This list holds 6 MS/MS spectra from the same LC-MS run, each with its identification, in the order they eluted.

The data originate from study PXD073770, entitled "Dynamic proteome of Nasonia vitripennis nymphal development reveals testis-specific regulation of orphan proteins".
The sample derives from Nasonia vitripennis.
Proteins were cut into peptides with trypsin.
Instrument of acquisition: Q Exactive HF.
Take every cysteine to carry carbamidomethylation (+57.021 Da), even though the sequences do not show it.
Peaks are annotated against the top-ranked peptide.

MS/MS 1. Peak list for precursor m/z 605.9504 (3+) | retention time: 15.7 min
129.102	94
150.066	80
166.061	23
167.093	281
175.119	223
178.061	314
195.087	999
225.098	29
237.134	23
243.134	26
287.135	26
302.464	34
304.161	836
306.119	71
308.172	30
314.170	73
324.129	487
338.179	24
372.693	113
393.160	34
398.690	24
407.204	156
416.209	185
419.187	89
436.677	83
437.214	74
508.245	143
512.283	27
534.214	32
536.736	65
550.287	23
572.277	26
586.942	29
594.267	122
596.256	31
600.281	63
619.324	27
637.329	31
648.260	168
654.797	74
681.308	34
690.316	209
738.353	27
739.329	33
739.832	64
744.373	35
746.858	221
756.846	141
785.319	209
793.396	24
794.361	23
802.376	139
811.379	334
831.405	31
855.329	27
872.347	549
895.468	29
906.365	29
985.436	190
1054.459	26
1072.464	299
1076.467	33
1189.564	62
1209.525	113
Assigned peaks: y1 +R (175.119); y2 +E (304.161); y3 +D (419.187); y4 +D (534.214); y5 +N (648.260); y6 +H (785.319); y6^2 (393.160); y7 +S (872.347); y7^2 (436.677); y8 +I (985.436); y9 +S (1072.464); y9^2 (536.736); y10 +H (1209.525); y11^2 +V (654.797); y12^2 +A (690.316); y13^2 +I (746.858); y14^2 +E (811.379); y15^3 +H (586.942); b2 +GH (195.087); b3 +E (324.129); b4 +I (437.214); b5 +A (508.245); b7 +VH (744.373); b7^2 (372.693); b8 +S (831.405); b8^2 (416.209); b14^2 (756.846); y2-NH3 (287.135); y7-NH3 (855.329); y9-H2O (1054.459); y10-H2O^2 (596.256); y12-H2O^2 (681.308); y13-NH3^2 (738.353); y14-H2O^2 (802.376); b3-H2O (306.119); b8-H2O^2 (407.204); a2 (167.093); precursor-NH3^3 (600.281); internal-HS (225.098); internal-VH (237.134); internal-EI (243.134); internal-AVH (308.172); internal-EIA (314.170); internal-HSI (338.179)
Potential peptides: {"GHEIAVHSISHNDDER": "99%"}
Elemental formula: C74H114N26O28 | Calculated mass: 1814.8296 Da | Explained intensity: 86% | Organism: Nasonia vitripennis

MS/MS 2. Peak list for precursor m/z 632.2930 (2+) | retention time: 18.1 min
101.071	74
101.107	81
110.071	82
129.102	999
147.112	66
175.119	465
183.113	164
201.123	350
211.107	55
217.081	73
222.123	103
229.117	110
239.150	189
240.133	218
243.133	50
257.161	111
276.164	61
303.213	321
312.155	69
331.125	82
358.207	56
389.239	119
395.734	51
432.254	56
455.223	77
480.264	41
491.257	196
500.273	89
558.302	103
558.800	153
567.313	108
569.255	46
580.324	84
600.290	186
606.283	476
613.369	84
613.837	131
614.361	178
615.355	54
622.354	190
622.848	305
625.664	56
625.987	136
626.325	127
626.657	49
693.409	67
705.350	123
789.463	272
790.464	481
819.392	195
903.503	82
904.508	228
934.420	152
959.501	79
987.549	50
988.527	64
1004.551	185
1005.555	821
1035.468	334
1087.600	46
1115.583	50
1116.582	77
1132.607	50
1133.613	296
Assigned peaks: y1 +R (175.119); y2 +K (303.213); y5 +NIY (693.409); y7 +HE (959.501); y7^2 (480.264); precursor-CH4SO^2 (600.290); imm K (101.107); imm H (110.071)
Potential peptides: {"(ac)-M(ox)DHENIYKR": "90%"}
Elemental formula: C53H82N16O18S | Calculated mass: 1262.5714 Da | Explained intensity: 13% | Organism: Nasonia vitripennis
Probable co-eluting peptide: KQTNPLFEKR (2+, m/z 630.86): b2 (257.161); b3 (358.207); y3 (432.254); y6 (789.463); y7 (903.503); y8 (1004.551); y9 (1132.607)

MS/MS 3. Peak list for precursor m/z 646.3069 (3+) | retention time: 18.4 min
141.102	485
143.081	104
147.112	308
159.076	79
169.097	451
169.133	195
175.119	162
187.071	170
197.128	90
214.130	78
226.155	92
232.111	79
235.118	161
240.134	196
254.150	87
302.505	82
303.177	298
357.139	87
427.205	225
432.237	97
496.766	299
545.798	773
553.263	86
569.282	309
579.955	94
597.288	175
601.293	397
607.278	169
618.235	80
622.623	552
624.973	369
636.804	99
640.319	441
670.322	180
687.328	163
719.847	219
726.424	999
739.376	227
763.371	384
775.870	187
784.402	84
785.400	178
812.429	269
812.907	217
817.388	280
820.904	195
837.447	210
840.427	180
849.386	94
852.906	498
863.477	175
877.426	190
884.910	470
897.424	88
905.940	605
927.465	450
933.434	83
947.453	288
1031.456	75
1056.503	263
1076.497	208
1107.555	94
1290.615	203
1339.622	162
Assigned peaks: y1 +R (175.119); y2 +Q (303.177); y4 +HE (569.282); y5 +A (640.319); y6 +V (739.376); y7 +T (840.427); y8 +S (927.465); y9 +E (1056.503); y10^2 +H (597.288); y11 +P (1290.615); y13^2 +LM(ox) (775.870); y14^2 +M(ox) (849.386); y15^2 +A (884.910); y16^2 +P (933.434); y16^3 (622.623); b2 +AP (169.097); b3 +A (240.134); y11-H2O^2 (636.804); y14-CH4SO^2 (817.388); y15-CH4SO^2 (852.906); a2 (141.102); precursor-CH4SO^3 (624.973)
Potential peptides: {"APAM(ox)LM(ox)PHESTVAHEQR": "99%"}
Elemental formula: C80H129N25O27S2 | Calculated mass: 1935.8931 Da | Explained intensity: 42% | Organism: Nasonia vitripennis

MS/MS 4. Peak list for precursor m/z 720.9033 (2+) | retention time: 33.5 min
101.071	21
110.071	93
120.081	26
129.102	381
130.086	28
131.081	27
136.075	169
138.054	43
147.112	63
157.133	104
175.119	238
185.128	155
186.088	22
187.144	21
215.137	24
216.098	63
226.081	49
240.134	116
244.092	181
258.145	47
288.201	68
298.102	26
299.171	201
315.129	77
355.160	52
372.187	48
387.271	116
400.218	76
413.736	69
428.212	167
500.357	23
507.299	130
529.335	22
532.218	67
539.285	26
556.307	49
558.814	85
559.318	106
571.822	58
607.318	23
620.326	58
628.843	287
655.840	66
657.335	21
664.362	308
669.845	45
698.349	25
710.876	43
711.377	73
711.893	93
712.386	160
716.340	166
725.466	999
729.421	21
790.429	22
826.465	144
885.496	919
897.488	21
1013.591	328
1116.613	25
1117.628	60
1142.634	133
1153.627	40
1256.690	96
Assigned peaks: y1 +R (175.119); y2 +I (288.201); y3 +V (387.271); y4 +I (500.357); y6 +PQ (725.466); y7 +C (885.496); y8 +K (1013.591); y8^2 (507.299); y9 +E (1142.634); y9^2 (571.822); y10^2 +N (628.843); y11^2 +A (664.362); b2 +IA (185.128); b3 +N (299.171); b4 +E (428.212); b5 +K (556.307); b6 +C (716.340); y10-NH3^2 (620.326); y11-NH3^2 (655.840); b5-NH3 (539.285); a2 (157.133); a4 (400.218); precursor-H2O^2 (711.893); precursor-NH3^2 (712.386); internal-AN (186.088); internal-NE-CO (216.098); internal-NE-H2O (226.081); internal-EK-H2O (240.134); internal-NE (244.092); internal-EK (258.145); internal-ANE (315.129); internal-NEK (372.187); internal-NEKC (532.218); imm Q (101.071)
Potential peptides: {"IANEKCPQIVIR": "99%"}
Elemental formula: C62H109N19O18S | Calculated mass: 1439.7919 Da | Explained intensity: 75% | Organism: Nasonia vitripennis

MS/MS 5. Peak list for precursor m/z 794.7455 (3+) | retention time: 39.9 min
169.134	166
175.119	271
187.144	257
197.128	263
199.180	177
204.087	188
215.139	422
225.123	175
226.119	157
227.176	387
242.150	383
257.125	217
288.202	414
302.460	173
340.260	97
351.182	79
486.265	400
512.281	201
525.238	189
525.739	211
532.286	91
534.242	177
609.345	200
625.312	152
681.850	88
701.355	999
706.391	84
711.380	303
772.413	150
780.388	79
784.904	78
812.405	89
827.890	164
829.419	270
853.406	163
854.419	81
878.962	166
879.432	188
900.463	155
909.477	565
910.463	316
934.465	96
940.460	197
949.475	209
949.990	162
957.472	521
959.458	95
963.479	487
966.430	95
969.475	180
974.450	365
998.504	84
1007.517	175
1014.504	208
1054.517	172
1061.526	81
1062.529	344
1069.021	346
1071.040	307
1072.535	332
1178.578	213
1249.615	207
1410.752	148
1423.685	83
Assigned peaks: y4 (486.265); y6 +PQ (711.380); y8 +PT (909.477); y9 +Y (1072.535); y12 +PIK (1410.752); y15^2 +SQM (878.962); y18^2 +QQQ (1071.040); b2 +IQ (242.150); b18^2 (1061.526); y9-H2O (1054.517); y16-NH3^2 (934.465); y17-NH3^2 (998.504); y18-NH3^2 (1062.529); b2-NH3 (225.123); b16-NH3^2 (940.460)
Potential peptides: {"IQQQQSQMPIKYPTPQPQNK": "90%"}
Elemental formula: C104H168N30O32S | Calculated mass: 2381.2162 Da | Explained intensity: 26%

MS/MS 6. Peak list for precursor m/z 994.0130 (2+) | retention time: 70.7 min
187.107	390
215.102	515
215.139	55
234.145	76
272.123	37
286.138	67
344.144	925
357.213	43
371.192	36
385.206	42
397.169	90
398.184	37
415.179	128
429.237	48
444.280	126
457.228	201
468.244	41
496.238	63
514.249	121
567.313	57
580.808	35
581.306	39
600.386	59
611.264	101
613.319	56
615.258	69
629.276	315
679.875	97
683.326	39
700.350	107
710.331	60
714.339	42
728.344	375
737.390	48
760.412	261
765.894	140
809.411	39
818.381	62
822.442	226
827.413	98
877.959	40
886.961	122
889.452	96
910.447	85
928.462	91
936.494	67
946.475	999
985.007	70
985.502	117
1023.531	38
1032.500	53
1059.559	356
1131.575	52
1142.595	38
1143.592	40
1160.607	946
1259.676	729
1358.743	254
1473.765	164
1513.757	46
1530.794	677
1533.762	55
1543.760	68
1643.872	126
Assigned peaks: y2 +SK (234.145); y4 +PL (444.280); y5 +R (600.386); y6 +C (760.412); y7 +E (889.452); y8 +G (946.475); y9 +I (1059.559); y10 +T (1160.607); y10^2 (580.808); y11 +V (1259.676); y12 +V (1358.743); y12^2 (679.875); y13 +D (1473.765); y13^2 (737.390); y14 +G (1530.794); y14^2 (765.894); y15 +I (1643.872); y15^2 (822.442); y16^2 +E (886.961); y17^2 +V (936.494); b2 +DV (215.102); b3 +E (344.144); b4 +I (457.228); b5 +G (514.249); b6 +D (629.276); b7 +V (728.344); b8 +V (827.413); b9 +T (928.462); y10-H2O (1142.595); y14-NH3 (1513.757); y16-H2O^2 (877.959); b5-H2O (496.238); b6-H2O (611.264); b7-H2O (710.331); b9-H2O (910.447); b10-H2O (1023.531); a2 (187.107); a7 (700.350); precursor-H2O^2 (985.007); precursor-NH3^2 (985.502); internal-TI (215.139); internal-GDV (272.123); internal-IGD (286.138); internal-GDVV (371.192); internal-IGDV (385.206); internal-EIGD (415.179); y10^2 iso1 (581.306); y10-H2O iso1 (1143.592)
Potential peptides: {"DVEIGDVVTIGECRPLSK": "99%"}
Elemental formula: C84H143N23O30S | Calculated mass: 1986.0092 Da | Explained intensity: 92% | Organism: Nasonia vitripennis